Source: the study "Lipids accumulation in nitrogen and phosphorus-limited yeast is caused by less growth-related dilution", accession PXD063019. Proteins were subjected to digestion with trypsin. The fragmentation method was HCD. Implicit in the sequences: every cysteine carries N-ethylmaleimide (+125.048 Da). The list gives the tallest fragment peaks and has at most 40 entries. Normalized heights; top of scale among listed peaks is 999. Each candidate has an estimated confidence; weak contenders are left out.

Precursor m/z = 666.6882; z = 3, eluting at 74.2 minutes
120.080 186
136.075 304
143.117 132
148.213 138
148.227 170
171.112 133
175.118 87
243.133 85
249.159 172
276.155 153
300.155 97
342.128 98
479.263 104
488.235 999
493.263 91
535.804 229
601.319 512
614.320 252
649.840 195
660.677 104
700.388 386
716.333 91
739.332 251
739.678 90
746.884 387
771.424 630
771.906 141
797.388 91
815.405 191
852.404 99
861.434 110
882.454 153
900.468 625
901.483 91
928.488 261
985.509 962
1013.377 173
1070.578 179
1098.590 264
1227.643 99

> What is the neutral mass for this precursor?
A neutral mass of 1997.043 Da follows from (m/z − 1.00728) × 3.

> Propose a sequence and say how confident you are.
YGSLHGTVLGIEAVLPDEK (secure)

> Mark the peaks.
488.235: y4
985.509: b10
771.424: y7
900.468: y8
601.319: y5
700.388: y6
136.075: imm(Y)
1098.590: b11
928.488: b9
614.320: b12^2
649.840: b13^2
815.405: b8
1070.578: y10
882.454: y8-H2O
276.155: y2
171.112: internal LG
143.117: internal LG-CO
1227.643: b12
342.128: internal PDE
300.155: internal GIE
493.263: b10^2
716.333: b7
797.388: b8-H2O
243.133: internal IE

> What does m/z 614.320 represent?
Peak at m/z 614.320, assigned b12^2: the first 12 residues (YGSLHGTVLGIE), charge 2+.

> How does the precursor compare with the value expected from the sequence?
That is an error of -2.1 ppm, since the calculated m/z is 666.6896.

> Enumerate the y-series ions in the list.
y2, y4, y5, y6, y7, y8 and y10.

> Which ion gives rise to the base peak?
m/z: 488.235 | Ion: y4 | Description: the last 4 residues (PDEK), charge 1+